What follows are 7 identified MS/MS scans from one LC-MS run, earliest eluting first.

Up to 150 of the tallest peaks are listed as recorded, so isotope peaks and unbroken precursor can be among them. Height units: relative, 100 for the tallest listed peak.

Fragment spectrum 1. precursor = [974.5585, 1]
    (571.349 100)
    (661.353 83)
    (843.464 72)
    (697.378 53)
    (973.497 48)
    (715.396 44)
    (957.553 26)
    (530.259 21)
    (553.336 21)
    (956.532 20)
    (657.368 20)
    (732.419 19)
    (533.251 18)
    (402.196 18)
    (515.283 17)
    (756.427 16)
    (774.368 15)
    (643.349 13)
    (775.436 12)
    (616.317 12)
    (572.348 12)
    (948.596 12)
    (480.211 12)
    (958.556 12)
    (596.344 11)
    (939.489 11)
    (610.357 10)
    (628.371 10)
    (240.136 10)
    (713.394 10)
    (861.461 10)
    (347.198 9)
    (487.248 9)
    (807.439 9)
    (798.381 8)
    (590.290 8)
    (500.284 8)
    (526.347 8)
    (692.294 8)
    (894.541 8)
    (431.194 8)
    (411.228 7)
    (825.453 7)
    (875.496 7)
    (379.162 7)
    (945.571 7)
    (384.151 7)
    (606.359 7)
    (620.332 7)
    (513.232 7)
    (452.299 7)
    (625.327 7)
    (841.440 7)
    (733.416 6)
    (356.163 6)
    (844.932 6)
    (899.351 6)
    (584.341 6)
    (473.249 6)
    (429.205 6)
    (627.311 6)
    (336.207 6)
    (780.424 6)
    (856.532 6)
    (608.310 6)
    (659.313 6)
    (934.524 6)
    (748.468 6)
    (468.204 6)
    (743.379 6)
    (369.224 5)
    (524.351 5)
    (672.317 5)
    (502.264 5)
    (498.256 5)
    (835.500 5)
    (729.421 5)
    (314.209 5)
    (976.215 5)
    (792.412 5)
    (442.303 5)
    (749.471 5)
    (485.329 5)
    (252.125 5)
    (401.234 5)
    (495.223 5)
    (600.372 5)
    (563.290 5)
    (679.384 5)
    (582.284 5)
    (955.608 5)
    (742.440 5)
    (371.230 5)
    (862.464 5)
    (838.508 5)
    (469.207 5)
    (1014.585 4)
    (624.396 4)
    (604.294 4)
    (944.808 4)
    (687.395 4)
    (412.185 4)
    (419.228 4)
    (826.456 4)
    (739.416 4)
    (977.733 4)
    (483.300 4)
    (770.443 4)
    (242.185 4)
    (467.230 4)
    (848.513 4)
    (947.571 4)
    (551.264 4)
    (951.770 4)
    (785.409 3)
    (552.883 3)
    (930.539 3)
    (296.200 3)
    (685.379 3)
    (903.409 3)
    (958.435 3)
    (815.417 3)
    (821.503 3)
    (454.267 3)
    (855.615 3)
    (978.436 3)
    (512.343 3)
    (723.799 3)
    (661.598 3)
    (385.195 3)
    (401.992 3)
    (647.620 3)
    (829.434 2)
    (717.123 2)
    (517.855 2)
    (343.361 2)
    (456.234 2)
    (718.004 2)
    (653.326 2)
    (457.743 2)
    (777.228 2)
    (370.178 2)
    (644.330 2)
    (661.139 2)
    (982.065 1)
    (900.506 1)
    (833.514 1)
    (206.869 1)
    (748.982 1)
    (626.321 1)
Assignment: VTIKEGSQL 99%
Elemental formula: C42H75N11O15
Explained intensity: 44%
Labelled peaks: {"242.185": "int IK", "314.209": "b3", "347.198": "y3", "371.230": "int IKE", "402.196": "int KEGS", "442.303": "b4", "533.251": "y5", "553.336": "b5-18", "571.349": "b5", "572.348": "b5+i", "600.372": "a6", "610.357": "b6-18", "628.371": "b6", "643.349": "y6-18", "644.330": "y6-17", "661.353": "y6", "697.378": "b7-18", "715.396": "b7", "756.427": "y7-18", "825.453": "b8-18", "826.456": "b8-18+i", "843.464": "b8", "875.496": "y8", "956.532": "prec-18", "957.553": "prec-17", "958.556": "prec-17+i"}

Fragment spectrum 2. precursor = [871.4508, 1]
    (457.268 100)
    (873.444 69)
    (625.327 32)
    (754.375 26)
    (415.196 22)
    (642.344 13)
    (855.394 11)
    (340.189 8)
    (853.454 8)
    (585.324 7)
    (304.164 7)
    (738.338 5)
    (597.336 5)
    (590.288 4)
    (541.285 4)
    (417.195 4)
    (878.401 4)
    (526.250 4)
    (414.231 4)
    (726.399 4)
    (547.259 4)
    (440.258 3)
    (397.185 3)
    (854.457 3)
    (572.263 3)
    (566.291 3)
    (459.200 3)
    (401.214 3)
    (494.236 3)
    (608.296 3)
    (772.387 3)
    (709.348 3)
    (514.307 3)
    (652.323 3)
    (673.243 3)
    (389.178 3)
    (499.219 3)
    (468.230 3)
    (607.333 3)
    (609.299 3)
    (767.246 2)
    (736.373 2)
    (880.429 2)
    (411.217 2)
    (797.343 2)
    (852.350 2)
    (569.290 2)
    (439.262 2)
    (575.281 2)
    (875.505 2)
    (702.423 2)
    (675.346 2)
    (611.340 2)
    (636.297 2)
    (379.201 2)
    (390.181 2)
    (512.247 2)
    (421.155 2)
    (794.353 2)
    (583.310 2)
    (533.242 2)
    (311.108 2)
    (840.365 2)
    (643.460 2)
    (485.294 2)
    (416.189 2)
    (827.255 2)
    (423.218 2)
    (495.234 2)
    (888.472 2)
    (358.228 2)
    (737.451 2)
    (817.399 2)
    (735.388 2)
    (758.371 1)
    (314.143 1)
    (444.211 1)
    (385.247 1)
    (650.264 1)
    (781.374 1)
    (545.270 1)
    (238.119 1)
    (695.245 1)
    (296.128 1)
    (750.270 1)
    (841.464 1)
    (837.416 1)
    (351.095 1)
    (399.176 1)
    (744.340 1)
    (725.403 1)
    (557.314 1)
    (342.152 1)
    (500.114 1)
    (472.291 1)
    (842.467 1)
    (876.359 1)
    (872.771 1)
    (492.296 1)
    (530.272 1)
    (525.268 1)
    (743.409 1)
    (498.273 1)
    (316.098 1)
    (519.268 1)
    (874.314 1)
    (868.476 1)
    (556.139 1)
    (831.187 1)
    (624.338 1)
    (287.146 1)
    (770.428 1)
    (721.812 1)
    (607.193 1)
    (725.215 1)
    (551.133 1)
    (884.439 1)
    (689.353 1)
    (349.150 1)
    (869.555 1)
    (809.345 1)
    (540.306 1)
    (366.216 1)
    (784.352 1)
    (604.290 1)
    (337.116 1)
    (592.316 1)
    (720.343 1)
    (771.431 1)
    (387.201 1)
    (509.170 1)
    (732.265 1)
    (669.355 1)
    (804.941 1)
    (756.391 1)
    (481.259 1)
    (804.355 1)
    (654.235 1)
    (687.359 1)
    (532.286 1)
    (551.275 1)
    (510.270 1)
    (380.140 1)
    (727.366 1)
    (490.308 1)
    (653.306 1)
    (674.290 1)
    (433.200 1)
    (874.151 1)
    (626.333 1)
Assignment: TQGQPLEV 99%
Elemental formula: C37H62N10O14
Explained intensity: 45%
Labelled peaks: {"314.143": "int QGQ", "340.189": "int PLE", "387.201": "a4", "397.185": "b4-18", "415.196": "b4", "439.262": "y4-18", "457.268": "y4", "494.236": "b5-18", "495.234": "b5-18+i", "512.247": "b5", "585.324": "y5", "597.336": "a6", "607.333": "b6-18", "608.296": "b6-17", "609.299": "b6-17+i", "624.338": "y6-18", "625.327": "b6", "626.333": "b6+i", "642.344": "y6", "736.373": "b7-18", "754.375": "b7", "853.454": "prec-18", "854.457": "prec-18+i"}

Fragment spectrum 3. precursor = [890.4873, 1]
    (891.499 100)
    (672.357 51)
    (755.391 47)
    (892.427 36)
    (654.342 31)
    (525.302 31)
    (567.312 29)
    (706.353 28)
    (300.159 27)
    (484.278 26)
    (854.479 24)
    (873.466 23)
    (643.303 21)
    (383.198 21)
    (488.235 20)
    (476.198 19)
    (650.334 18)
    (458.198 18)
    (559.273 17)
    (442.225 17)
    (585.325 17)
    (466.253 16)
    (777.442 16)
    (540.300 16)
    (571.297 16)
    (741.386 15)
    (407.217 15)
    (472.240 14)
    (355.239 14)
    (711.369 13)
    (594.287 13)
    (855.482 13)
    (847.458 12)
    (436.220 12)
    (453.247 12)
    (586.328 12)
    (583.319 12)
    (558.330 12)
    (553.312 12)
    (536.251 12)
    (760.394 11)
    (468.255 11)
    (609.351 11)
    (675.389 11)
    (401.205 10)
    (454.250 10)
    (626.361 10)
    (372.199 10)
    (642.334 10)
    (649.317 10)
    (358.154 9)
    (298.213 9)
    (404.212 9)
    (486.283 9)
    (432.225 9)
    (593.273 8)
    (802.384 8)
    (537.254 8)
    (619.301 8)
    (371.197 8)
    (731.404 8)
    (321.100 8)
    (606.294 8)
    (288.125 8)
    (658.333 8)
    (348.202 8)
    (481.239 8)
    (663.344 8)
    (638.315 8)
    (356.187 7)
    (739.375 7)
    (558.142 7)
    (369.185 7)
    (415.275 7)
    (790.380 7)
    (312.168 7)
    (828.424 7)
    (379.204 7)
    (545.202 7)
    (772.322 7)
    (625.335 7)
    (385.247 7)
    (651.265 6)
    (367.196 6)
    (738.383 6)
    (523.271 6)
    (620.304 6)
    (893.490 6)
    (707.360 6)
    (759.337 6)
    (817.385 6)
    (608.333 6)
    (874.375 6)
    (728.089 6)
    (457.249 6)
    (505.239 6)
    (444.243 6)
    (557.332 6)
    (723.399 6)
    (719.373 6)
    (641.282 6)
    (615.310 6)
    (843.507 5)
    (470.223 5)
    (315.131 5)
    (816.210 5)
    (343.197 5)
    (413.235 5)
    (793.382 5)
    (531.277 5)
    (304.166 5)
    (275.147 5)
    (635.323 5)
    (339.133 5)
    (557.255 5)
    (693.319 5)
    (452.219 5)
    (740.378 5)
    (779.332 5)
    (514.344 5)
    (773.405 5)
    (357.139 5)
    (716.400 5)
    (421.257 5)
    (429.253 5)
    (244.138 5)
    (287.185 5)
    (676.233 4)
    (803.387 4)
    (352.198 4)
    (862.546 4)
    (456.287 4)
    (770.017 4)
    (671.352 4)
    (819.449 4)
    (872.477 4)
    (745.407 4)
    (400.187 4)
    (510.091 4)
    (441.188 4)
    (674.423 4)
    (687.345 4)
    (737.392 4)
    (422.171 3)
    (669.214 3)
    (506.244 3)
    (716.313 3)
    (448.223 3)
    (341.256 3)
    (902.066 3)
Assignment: AILGETSTV 99%
Elemental formula: C38H67N9O15
Explained intensity: 27%
Labelled peaks: {"298.213": "b3", "300.159": "int LGE", "355.239": "b4", "401.205": "int LGET", "407.217": "y4", "413.235": "int ILGE", "456.287": "a5", "466.253": "b5-18", "484.278": "b5", "536.251": "y5", "537.254": "y5+i", "557.332": "a6", "567.312": "b6-18", "585.325": "b6", "586.328": "b6+i", "593.273": "y6", "654.342": "b7-18", "672.357": "b7", "706.353": "y7", "707.360": "y7+i", "745.407": "a8", "755.391": "b8-18", "773.405": "b8", "819.449": "y8", "872.477": "prec-18", "873.466": "prec-17"}

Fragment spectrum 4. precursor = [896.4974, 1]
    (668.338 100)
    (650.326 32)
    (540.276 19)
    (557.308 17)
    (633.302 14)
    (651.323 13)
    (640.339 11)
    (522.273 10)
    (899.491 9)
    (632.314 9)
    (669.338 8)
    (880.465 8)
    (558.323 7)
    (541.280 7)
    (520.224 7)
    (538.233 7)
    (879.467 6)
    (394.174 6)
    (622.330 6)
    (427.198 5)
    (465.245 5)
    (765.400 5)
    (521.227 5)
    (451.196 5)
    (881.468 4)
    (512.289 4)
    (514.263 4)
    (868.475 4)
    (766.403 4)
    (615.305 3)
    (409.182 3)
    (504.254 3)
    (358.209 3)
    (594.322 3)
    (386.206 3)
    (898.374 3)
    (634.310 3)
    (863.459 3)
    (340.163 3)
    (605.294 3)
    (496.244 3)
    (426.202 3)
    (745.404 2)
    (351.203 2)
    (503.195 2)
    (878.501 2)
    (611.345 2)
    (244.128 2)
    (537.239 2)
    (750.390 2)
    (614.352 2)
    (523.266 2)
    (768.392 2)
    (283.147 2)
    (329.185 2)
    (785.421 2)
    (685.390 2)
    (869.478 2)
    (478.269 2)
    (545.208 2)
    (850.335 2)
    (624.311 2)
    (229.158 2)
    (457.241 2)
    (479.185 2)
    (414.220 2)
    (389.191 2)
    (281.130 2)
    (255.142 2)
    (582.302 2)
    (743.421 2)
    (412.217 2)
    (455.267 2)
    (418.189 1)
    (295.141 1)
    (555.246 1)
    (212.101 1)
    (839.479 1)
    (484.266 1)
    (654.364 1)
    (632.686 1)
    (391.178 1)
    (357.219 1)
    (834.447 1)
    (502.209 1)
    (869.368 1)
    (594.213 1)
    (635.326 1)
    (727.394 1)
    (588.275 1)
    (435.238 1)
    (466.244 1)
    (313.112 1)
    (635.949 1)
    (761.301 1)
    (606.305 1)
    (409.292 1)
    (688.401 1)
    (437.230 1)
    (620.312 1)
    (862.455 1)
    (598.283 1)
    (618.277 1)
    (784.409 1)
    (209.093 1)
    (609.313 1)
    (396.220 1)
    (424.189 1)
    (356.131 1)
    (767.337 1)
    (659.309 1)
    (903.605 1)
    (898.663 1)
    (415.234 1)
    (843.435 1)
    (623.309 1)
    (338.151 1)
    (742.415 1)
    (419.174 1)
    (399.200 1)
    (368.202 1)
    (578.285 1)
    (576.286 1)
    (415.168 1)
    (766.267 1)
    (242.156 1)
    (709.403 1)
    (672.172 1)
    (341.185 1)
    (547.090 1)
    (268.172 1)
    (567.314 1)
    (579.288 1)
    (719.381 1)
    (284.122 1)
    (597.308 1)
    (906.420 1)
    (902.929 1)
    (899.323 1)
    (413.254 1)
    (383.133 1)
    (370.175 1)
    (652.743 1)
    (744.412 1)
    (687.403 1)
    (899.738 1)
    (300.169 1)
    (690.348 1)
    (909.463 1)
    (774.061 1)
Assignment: GPGAGSLQPL 99%
Elemental formula: C39H65N11O13
Explained intensity: 53%
Labelled peaks: {"212.101": "b3", "229.158": "y2", "255.142": "a4", "283.147": "b4", "329.185": "int SLQ", "340.163": "b5", "357.219": "y3", "370.175": "int PGAGS", "386.206": "int GSLQ", "399.200": "a6", "409.182": "b6-18", "427.198": "b6", "512.289": "a7", "522.273": "b7-18", "540.276": "b7", "541.280": "b7+i", "557.308": "y5", "597.308": "y6-17", "614.352": "y6", "640.339": "a8", "650.326": "b8-18", "651.323": "b8-18+i", "668.338": "b8", "669.338": "b8+i", "685.390": "y7", "742.415": "y8", "765.400": "b9", "766.403": "b9+i", "839.479": "y9", "878.501": "prec-18", "879.467": "prec-17"}

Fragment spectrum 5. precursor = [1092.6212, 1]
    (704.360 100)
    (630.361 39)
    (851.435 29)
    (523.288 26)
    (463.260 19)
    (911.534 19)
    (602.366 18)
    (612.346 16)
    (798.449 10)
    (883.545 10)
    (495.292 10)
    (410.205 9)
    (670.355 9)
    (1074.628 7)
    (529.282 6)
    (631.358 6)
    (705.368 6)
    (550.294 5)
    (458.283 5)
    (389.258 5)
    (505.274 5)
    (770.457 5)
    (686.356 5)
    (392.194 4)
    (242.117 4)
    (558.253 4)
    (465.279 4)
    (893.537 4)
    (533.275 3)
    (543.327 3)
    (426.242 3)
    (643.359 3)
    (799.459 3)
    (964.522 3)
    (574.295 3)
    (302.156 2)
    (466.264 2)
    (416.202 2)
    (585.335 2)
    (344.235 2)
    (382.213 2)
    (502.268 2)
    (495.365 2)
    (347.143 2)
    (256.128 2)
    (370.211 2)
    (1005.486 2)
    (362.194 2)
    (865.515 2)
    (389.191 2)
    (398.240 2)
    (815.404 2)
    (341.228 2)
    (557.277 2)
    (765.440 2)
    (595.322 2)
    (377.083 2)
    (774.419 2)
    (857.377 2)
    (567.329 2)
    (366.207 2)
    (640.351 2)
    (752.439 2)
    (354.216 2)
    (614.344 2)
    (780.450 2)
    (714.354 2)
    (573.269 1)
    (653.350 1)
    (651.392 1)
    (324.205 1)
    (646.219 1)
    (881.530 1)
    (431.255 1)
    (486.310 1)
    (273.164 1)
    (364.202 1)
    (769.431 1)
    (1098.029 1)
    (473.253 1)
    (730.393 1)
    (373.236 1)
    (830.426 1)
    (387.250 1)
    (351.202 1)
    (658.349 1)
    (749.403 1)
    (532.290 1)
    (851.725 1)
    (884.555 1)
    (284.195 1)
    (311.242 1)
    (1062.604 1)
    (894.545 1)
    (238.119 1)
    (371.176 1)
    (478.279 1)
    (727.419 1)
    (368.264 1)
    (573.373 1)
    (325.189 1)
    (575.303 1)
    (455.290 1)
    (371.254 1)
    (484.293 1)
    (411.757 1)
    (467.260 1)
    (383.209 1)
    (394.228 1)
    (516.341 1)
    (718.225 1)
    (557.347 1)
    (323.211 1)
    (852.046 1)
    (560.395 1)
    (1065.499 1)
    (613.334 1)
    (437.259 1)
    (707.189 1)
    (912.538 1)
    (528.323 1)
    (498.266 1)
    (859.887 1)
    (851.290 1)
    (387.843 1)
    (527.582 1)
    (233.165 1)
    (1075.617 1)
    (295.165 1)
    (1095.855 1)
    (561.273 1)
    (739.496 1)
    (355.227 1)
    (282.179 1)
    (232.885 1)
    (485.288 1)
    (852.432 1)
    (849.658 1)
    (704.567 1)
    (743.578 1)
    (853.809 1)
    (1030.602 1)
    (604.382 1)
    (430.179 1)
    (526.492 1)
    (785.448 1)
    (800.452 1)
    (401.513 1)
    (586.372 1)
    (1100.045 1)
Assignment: KLFPGSPAIY 99%
Elemental formula: C54H81N11O13
Explained intensity: 68%
Labelled peaks: {"238.119": "int SPA-18", "242.117": "int PGS", "256.128": "int SPA", "282.179": "int PAI", "295.165": "y2", "302.156": "int FPG", "366.207": "y3", "389.258": "b3", "410.205": "int PGSPA", "463.260": "y4", "486.310": "b4", "523.288": "int PGSPAI", "532.290": "y5-18", "543.327": "b5", "550.294": "y5", "602.366": "a6", "612.346": "b6-18", "613.334": "b6-17", "630.361": "b6", "631.358": "b6+i", "686.356": "y7-18", "704.360": "y7", "705.368": "y7+i", "727.419": "b7", "770.457": "a8", "780.450": "b8-18", "798.449": "b8", "799.459": "b8+i", "800.452": "b8+2i", "851.435": "y8", "852.432": "y8+i", "883.545": "a9", "884.555": "a9+i", "893.537": "b9-18", "894.545": "b9-18+i", "911.534": "b9", "912.538": "b9+i", "964.522": "y9", "1074.628": "prec-18", "1075.617": "prec-17"}

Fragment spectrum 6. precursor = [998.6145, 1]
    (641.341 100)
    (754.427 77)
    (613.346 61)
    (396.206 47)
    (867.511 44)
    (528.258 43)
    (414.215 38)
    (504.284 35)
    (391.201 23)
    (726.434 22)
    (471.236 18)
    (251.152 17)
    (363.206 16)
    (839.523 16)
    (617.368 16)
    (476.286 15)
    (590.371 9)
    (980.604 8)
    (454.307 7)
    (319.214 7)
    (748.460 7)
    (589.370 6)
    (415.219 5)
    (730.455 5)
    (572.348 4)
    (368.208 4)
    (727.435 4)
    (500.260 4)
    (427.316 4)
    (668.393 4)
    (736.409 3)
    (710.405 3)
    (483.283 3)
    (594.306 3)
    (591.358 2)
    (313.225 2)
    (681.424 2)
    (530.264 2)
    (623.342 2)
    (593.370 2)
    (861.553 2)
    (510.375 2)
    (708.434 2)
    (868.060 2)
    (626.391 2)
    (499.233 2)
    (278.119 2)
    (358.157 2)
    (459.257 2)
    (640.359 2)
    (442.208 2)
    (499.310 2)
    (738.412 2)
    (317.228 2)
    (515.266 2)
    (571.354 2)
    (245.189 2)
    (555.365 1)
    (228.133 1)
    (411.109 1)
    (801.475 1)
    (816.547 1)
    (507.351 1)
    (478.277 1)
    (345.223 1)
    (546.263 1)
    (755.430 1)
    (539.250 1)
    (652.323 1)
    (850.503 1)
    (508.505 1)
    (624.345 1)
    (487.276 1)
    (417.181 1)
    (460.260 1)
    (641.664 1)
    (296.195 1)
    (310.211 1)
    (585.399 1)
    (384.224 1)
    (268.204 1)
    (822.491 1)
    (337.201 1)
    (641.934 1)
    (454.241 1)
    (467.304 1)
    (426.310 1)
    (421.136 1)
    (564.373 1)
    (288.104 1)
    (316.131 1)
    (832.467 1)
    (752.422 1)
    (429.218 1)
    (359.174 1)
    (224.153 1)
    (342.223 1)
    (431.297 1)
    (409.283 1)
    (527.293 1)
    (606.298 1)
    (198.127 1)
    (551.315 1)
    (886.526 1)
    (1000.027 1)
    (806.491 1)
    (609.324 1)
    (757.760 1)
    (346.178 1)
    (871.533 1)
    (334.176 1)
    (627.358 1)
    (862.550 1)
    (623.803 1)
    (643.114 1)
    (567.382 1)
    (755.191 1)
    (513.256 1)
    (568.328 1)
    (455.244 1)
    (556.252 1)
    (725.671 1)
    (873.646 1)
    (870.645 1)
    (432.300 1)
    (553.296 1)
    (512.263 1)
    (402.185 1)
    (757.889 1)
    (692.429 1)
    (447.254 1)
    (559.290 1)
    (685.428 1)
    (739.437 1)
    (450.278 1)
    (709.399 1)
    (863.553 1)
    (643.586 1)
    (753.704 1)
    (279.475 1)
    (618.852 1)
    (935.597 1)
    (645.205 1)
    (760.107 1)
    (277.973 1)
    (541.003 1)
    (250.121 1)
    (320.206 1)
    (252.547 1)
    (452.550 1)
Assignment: HLYGGIILL 99%
Elemental formula: C49H79N11O11
Explained intensity: 62%
Labelled peaks: {"228.133": "int GGI", "245.189": "y2", "251.152": "b2", "278.119": "int YGG", "334.176": "int LYG", "391.201": "int LYGG", "414.215": "b3", "415.219": "b3+i", "471.236": "b4", "500.260": "a5", "528.258": "b5", "585.399": "y6", "613.346": "a6", "641.341": "b6", "726.434": "a7", "727.435": "a7+i", "736.409": "b7-18", "748.460": "y7", "754.427": "b7", "755.430": "b7+i", "839.523": "a8", "861.553": "y8", "862.550": "y8+i", "863.553": "y8+2i", "867.511": "b8", "980.604": "prec-18"}

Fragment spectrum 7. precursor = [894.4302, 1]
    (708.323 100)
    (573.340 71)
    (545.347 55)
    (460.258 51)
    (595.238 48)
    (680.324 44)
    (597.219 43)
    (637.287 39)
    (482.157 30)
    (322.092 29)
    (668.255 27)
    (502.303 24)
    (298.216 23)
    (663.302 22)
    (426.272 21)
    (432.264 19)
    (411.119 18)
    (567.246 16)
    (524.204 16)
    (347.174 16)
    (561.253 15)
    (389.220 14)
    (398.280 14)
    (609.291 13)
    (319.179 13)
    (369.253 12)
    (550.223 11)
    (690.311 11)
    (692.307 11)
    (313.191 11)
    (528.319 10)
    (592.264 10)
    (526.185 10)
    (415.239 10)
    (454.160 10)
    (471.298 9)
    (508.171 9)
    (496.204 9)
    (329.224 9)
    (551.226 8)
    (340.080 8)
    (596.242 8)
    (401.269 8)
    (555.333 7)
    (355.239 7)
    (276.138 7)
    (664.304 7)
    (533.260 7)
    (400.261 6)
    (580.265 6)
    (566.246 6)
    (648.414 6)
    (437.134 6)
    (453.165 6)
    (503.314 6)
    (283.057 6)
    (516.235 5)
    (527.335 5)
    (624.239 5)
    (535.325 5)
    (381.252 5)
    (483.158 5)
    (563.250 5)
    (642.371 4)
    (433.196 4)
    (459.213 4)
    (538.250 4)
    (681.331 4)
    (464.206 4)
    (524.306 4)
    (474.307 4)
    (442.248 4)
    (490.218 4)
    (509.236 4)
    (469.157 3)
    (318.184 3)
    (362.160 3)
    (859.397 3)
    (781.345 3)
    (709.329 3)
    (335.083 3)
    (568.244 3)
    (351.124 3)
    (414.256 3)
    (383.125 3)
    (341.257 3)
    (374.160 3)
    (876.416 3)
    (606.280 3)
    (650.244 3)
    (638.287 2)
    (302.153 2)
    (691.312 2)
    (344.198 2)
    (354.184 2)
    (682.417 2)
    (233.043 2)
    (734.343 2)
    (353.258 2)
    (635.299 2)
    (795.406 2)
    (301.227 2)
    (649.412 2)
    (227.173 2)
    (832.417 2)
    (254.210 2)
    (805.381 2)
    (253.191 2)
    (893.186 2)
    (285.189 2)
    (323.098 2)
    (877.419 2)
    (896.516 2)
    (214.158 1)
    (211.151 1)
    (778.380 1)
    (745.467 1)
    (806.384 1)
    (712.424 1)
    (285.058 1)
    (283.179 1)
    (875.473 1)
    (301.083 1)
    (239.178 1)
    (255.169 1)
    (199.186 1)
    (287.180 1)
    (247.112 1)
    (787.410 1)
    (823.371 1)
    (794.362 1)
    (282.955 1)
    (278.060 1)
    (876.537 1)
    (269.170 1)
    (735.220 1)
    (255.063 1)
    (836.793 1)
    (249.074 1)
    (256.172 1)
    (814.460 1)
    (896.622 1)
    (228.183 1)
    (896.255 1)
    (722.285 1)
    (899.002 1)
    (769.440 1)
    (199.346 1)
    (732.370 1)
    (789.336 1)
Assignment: ILAAGFDGM 90%
Elemental formula: C40H63N9O12S
Explained intensity: 22%
Labelled peaks: {"199.186": "a2", "227.173": "b2", "298.216": "b3", "322.092": "y3", "323.098": "y3+i", "369.253": "b4", "426.272": "b5", "469.157": "y4", "508.171": "y5-18", "526.185": "y5", "555.333": "b6-18", "573.340": "b6", "597.219": "y6", "650.244": "y7-18", "668.255": "y7", "781.345": "y8", "876.416": "prec-18", "877.419": "prec-18+i"}

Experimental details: The sample originates from Homo sapiens. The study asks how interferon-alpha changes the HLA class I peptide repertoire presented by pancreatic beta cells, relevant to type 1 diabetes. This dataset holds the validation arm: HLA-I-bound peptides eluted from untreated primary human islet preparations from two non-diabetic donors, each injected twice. Islets lysed by bead beating in IGEPAL buffer; HLA-I complexes immunoprecipitated with W6/32 beads, peptides acid-eluted, 5 kDa filtered, C18 cleaned; nanoElute Aurora C18 60 min gradient on timsTOF SCP, DDA-PASEF. Recorded for this sample: material: pancreatic islets; clinical group: non-diabetic donor; treatment: none (untreated); extract: HLA class I-bound peptides (W6/32 immunoprecipitation). Digestion protocol: none (no protease). MS used: timsTOF SCP.